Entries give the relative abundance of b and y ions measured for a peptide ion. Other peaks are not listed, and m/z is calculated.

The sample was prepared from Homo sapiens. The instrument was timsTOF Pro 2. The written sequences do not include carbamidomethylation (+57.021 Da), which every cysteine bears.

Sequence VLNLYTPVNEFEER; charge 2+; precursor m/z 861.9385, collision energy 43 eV
213.160 = 0.815 "b2" / 327.203 = 0.358 "b3" / 433.204 = 0.354 "y3" / 440.287 = 0.248 "b4" /
580.273 = 0.303 "y4" / 603.350 = 1.000 "b5" / 704.398 = 0.343 "b6" / 709.315 = 0.283 "y5" /
801.451 = 0.256 "b7" / 823.358 = 0.209 "y6" / 922.427 = 0.335 "y7" / 1019.479 = 0.693 "y8" /
1120.527 = 0.350 "y9" / 1143.604 = 0.213 "b10" / 1283.590 = 0.547 "y10" / 1396.674 = 0.173 "y11" /
1510.717 = 0.193 "y12" / 1623.801 = 0.260 "y13"

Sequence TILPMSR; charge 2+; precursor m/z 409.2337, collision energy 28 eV
215.139 = 0.669 "b2" / 393.191 = 0.732 "y3" / 490.244 = 0.905 "y4" / 556.316 = 1.000 "b5" /
603.328 = 0.764 "y5" / 716.412 = 0.378 "y6"

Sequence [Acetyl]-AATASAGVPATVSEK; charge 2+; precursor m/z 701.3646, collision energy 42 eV
286.140 = 0.336 "b3" / 357.177 = 0.323 "b4" / 363.187 = 0.248 "y3" / 444.209 = 0.479 "b5" /
462.256 = 0.361 "y4" / 563.304 = 0.697 "y5" / 572.267 = 0.231 "b7" / 634.341 = 0.281 "y6" /
671.336 = 0.269 "b8" / 731.393 = 1.000 "y7" / 830.462 = 0.038 "y8" / 887.483 = 0.504 "y9" /
958.520 = 0.584 "y10" / 1045.552 = 0.500 "y11" / 1116.589 = 0.252 "y12"

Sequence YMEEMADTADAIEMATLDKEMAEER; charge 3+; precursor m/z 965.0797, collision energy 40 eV
295.111 = 0.736 "b2" / 424.154 = 0.664 "b3" / 553.196 = 0.909 "b4" / 635.282 = 1.000 "y5" /
684.237 = 0.482 "b5" / 755.274 = 0.636 "b6" / 870.301 = 0.118 "b7" / 926.427 = 0.618 "y16^2+" /
971.349 = 0.764 "b8" / 1007.446 = 0.491 "y8" / 1012.469 = 0.964 "y18^2+" / 1042.386 = 0.354 "b9" /
1069.983 = 0.455 "y19^2+" / 1105.501 = 0.455 "y20^2+" / 1171.021 = 0.464 "y21^2+" / 1235.543 = 0.609 "y22^2+" /
1300.064 = 0.473 "y23^2+" / 1423.656 = 0.345 "y12"

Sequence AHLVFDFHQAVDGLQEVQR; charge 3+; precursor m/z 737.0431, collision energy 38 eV
209.103 = 0.473 "b2" / 322.187 = 0.602 "b3" / 421.256 = 0.284 "b4" / 484.243 = 1.000 "b8^2+" /
548.272 = 0.771 "b9^2+" / 583.791 = 0.534 "b10^2+" / 621.826 = 0.061 "y11^2+" / 659.347 = 0.588 "y5" /
683.351 = 0.676 "b6" / 690.355 = 0.824 "y12^2+" / 690.838 = 0.521 "b12^2+" / 719.349 = 0.554 "b13^2+" /
763.889 = 0.750 "y13^2+" / 772.431 = 0.669 "y6" / 821.403 = 0.324 "y14^2+" / 829.453 = 0.318 "y7" /
839.920 = 0.304 "b15^2+" / 894.937 = 0.344 "y15^2+" / 944.471 = 0.480 "y16^2+" / 944.480 = 0.297 "y8" /
967.478 = 0.277 "b8" / 1001.013 = 0.527 "y17^2+" / 1043.548 = 0.263 "y9" / 1114.585 = 0.344 "y10" /
1242.644 = 0.655 "y11"

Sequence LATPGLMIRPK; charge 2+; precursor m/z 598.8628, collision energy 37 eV
286.176 = 0.648 "b3" / 383.229 = 0.554 "b4" / 400.267 = 0.669 "y3" / 513.351 = 0.683 "y4" /
644.391 = 0.683 "y5" / 757.475 = 0.817 "y6" / 797.459 = 0.122 "b8" / 814.497 = 0.561 "y7" /
911.549 = 1.000 "y8" / 1012.597 = 0.297 "y9" / 1050.613 = 0.142 "b10" / 1083.634 = 0.541 "y10"

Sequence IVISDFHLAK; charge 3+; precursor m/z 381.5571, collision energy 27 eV
331.234 = 0.955 "y3" / 468.293 = 0.944 "y4" / 615.361 = 0.719 "y5" / 730.388 = 1.000 "y6" /
812.430 = 0.865 "b7" / 817.420 = 0.966 "y7"

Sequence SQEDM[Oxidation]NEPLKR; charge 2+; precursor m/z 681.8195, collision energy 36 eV
513.351 = 0.944 "y4" / 607.203 = 1.000 "b5" / 642.393 = 0.800 "y5" / 756.436 = 0.367 "y6" /
850.288 = 0.789 "b7" / 1060.425 = 0.611 "b9" / 1147.541 = 0.111 "y9"

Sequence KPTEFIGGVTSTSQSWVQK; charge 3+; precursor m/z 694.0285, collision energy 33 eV
275.171 = 0.414 "y2" / 374.240 = 0.576 "y3" / 431.725 = 0.450 "y7^2+" / 465.258 = 0.345 "b9^2+" /
515.782 = 0.665 "b10^2+" / 525.764 = 0.377 "y9^2+" / 559.298 = 0.534 "b11^2+" / 560.319 = 0.513 "y4" /
603.314 = 0.482 "b5" / 647.351 = 0.733 "y5" / 653.338 = 1.000 "b13^2+" / 654.333 = 0.581 "y12^2+" /
716.398 = 0.194 "b6" / 717.367 = 0.497 "b14^2+" / 739.386 = 0.555 "y14^2+" / 760.883 = 0.314 "b15^2+" /
773.419 = 0.319 "b7" / 775.410 = 0.414 "y6" / 830.441 = 0.529 "b8" / 862.442 = 0.335 "y7" /
903.457 = 0.361 "b17^2+" / 929.509 = 0.565 "b9" / 963.489 = 0.246 "y8" / 967.486 = 0.393 "b18^2+" /
1030.557 = 0.466 "b10" / 1050.521 = 0.377 "y9" / 1117.589 = 0.167 "b11" / 1151.569 = 0.393 "y10" /
1218.636 = 0.319 "b12" / 1250.638 = 0.283 "y11"

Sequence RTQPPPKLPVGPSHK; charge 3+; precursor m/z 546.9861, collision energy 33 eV
386.215 = 0.631 "b3" / 417.745 = 1.000 "y8^2+" / 459.780 = 0.893 "b8^2+" / 483.267 = 0.845 "b4" /
508.306 = 0.738 "b9^2+" / 525.278 = 0.699 "y5" / 578.846 = 0.835 "y11^2+" / 580.320 = 0.369 "b5" /
624.346 = 0.942 "y6" / 677.373 = 0.670 "b6" / 721.399 = 0.379 "y7" / 805.468 = 0.388 "b7" /
834.483 = 0.543 "y8" / 918.552 = 0.670 "b8" / 962.578 = 0.543 "y9"